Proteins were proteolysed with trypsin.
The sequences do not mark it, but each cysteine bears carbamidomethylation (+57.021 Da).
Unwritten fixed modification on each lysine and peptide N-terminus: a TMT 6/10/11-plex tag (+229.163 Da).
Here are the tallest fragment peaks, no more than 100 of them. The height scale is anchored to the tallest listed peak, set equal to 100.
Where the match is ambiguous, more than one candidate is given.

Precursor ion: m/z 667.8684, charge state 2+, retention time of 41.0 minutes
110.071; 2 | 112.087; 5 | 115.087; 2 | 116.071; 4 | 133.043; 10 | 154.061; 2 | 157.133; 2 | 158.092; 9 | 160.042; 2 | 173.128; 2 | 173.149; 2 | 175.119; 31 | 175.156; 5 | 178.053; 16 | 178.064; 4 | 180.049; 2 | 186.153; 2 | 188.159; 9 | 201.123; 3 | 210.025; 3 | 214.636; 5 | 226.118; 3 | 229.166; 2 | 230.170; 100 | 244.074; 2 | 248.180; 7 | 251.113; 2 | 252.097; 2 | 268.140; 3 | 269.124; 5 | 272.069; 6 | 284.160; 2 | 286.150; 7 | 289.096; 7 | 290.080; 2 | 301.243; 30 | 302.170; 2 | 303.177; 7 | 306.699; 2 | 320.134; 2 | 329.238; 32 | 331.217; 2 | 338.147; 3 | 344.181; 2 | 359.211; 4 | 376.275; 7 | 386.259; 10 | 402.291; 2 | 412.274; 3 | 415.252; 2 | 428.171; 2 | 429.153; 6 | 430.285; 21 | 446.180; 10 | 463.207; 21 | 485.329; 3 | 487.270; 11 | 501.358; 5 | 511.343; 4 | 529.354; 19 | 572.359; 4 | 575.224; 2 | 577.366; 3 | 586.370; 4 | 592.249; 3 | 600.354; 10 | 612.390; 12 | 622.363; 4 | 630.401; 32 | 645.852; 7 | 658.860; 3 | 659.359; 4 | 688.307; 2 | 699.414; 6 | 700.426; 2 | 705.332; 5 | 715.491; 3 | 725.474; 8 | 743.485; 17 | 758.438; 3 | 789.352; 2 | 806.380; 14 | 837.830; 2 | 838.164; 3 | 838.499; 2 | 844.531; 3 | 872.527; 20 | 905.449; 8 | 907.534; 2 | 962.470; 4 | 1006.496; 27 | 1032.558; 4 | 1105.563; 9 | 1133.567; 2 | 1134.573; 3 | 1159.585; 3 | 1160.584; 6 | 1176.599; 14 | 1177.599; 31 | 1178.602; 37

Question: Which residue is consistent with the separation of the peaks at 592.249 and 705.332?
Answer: Taking the difference yields 113.083, in agreement with leucine or isoleucine (L/I), residue mass 113.084.

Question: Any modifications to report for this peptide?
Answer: No modification to report.

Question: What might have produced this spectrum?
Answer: VTVTLECQR
P(correct): 99%

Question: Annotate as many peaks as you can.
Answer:
175.119: y1+ +R
303.177: y2+ +Q
463.207: y3+ +C
592.249: y4+ +E
705.332: y5+ +L
806.380: y6+ +T
905.449: y7+ +V
1006.496: y8+ +T
329.238: b1+ +V
430.285: b2+ +T
529.354: b3+ +V
630.401: b4+ +T
743.485: b5+ +L
872.527: b6+ +E
1032.558: b7+ +C
158.092: y1-NH3+
286.150: y2-NH3+
446.180: y3-NH3+
575.224: y4-NH3+
688.307: y5-NH3+
789.352: y6-NH3+
412.274: b2-H2O+
511.343: b3-H2O+
612.390: b4-H2O+
725.474: b5-H2O+
301.243: a1+
402.291: a2+
501.358: a3+
715.491: a5+
844.531: a6+
658.860: p-H2O++
659.359: p-NH3++
173.128: int. TV-CO
201.123: int. TV
272.069: int. EC-H2O
284.160: int. TVT-H2O
289.096: int. CQ
290.080: int. EC
302.170: int. TVT
344.181: int. TLE
415.252: int. TVTL
112.087: imm(R-NH3)
133.043: imm(C(cam))
230.170: whole tag

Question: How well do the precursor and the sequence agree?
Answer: -0.3 ppm, based on a calculated m/z of 667.8686.

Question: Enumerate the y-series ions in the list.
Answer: y1, y2, y3, y4, y5, y6, y7 and y8.

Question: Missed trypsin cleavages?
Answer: Zero missed sites.

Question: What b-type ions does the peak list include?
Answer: b1, b2, b3, b4, b5, b6 and b7.